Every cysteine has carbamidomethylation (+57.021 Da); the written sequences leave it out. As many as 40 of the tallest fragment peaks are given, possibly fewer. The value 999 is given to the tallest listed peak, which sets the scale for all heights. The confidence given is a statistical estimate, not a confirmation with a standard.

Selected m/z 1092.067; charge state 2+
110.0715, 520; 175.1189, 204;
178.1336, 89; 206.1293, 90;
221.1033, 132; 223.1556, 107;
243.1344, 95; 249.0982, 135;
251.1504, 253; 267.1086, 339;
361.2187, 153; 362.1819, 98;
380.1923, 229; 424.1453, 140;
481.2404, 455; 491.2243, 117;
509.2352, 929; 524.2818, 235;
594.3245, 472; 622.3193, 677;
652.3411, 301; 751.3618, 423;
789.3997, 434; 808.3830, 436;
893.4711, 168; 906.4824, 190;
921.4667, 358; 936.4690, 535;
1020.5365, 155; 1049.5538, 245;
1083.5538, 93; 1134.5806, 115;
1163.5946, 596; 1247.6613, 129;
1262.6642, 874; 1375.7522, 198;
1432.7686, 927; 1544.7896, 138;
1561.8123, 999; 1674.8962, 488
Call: LEEHLEGIVNIFHQYSVR
Posterior probability: 0.99
Not ruled out: none
Elemental formula: C99H151N27O29
Share of listed intensity explained: 97%
Protein match: Protein S100-A12 (S100A12, P80511)
Residues whose order the peaks leave open: L1-E2, S16-V17
Peak identities: 110.07 = immonium H | 175.12 = y1+ | 223.16 = internal HL-CO | 243.13 = b2+ | 249.10 = internal EH-H2O | 251.15 = internal HL | 267.11 = internal EH | 361.22 = y3+ | 362.18 = internal EHL-H2O | 380.19 = internal EHL | 481.24 = a4+ | 491.22 = b4-H2O+ | 509.24 = b4+ | 524.28 = y4+ | 594.32 = a5+ | 622.32 = b5+ | 652.34 = y5+ | 751.36 = b6+ | 789.40 = y6+ | 808.38 = b7+ | 893.47 = a8+ | 906.48 = y15++ | 921.47 = b8+ | 936.47 = y7+ | 1020.54 = b9+ | 1049.55 = y8+ | 1083.55 = precursor-NH3++ | 1134.58 = b10+ | 1163.59 = y9+ | 1247.66 = b11+ | 1262.66 = y10+ | 1375.75 = y11+ | 1432.77 = y12+ | 1544.79 = y13-NH3+ | 1561.81 = y13+ | 1674.90 = y14+

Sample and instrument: This one is from Homo sapiens. The study asks whether elexacaftor/tezacaftor/ivacaftor (ETI) modulator therapy shifts the cystic fibrosis sputum proteome toward health. Sputum from people with cystic fibrosis was sampled before and after starting ETI and compared with sputum from healthy volunteers and with repeat samples from patients not eligible for ETI, using label-free proteomics. The sample: material: sputum. Proteins were proteolysed with trypsin. Run on Q Exactive HF.